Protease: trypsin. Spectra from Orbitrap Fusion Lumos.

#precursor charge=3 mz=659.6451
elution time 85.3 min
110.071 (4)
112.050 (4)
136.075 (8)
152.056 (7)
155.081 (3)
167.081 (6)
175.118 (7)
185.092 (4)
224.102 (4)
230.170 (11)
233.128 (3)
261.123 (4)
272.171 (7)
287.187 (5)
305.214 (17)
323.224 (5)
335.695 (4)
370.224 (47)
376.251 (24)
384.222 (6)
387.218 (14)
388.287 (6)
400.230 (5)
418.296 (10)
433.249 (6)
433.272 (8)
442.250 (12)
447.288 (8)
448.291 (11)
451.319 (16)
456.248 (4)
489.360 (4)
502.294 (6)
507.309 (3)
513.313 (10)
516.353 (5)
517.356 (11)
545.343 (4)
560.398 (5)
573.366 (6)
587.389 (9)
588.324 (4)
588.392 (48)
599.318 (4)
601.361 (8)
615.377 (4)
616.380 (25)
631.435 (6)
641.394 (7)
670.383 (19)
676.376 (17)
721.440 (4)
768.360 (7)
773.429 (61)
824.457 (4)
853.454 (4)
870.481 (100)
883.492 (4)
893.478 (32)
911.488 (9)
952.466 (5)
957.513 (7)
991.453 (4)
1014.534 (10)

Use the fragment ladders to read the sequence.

With a charge of 3+, the precursor at m/z 659.6451 amounts to 1975.913 Da as a neutral molecule.

For the y series, read from the C-terminus and start from water plus a proton (19.018):
y1 175.118: +156.100 = R
y2 272.171: +97.053 = P
y3 400.230: +128.059 = Q
y4 513.313: +113.083 = L/I
y5 676.376: +163.063 = Y
y6 773.429: +97.053 = P
y7 870.481: +97.052 = P
y8 957.513: +87.032 = S
y9 1014.534: +57.021 = G
What remains between the final y ion and the whole peptide (MH+)? 962.39 = residues not identified by this step

b series from the N-terminal end, starting value H+ (1.007):
b1 376.251: +375.244 = A with the terminal +304.21
b2 433.272: +57.021 = G

Given the precursor mass, the b ion at 433.272 and the y ion at 1014.534 break bonds that are 530.12 apart: residues not identified by this step

From these steps alone: [TMTpro]-AG[530.12]GSPPYLQPR. Mass does not tell L from I, so L stands for either.

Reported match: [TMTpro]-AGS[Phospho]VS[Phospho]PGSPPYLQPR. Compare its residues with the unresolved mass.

The gap of 530.12 is S[Phospho]VS[Phospho]P, calculated 530.118.
The whole peptide comes to 1975.913 Da, against 1975.913 measured.

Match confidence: near certain
Peak annotations:
m/z 175.12: y1
m/z 272.17: y2
m/z 400.23: y3
m/z 513.31: y4
m/z 676.38: y5
m/z 773.43: y6
m/z 387.22: y6^2
m/z 870.48: y7
m/z 957.51: y8
m/z 1014.53: y9
m/z 376.25: b1
m/z 433.27: b2
m/z 853.45: y7-NH3
m/z 502.29: b3-H3PO4
m/z 601.36: b4-H3PO4
m/z 768.36: b5-H3PO4
m/z 155.08: int. PG
m/z 167.08: int. SP-H2O
m/z 185.09: int. SP
m/z 233.13: int. PY-CO
m/z 261.12: int. PY
m/z 599.32: int. PPYLQ
m/z 136.08: immonium Y
m/z 305.21: cleaved tag